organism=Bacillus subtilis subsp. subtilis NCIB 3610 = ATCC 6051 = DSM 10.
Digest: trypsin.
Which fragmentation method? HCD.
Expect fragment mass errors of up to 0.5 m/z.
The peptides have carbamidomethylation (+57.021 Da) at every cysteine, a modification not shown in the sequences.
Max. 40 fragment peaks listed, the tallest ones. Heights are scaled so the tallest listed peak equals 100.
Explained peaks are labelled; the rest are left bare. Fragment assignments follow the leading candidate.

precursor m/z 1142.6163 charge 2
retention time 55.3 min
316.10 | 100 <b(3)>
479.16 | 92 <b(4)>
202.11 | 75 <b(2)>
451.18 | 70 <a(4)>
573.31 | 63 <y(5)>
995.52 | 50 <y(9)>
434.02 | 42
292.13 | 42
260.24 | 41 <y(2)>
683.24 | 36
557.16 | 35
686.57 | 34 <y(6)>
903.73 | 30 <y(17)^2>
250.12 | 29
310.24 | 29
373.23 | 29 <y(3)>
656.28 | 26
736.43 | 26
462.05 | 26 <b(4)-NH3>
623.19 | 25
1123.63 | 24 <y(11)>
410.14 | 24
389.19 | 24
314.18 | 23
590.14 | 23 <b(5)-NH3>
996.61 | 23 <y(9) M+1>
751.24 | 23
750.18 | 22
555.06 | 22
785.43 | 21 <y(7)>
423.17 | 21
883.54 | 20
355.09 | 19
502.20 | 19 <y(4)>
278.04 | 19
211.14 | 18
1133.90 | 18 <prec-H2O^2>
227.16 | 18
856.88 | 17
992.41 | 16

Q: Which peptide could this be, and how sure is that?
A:
#1 SNNYKPEQAEGAPLVIAEILK: almost certain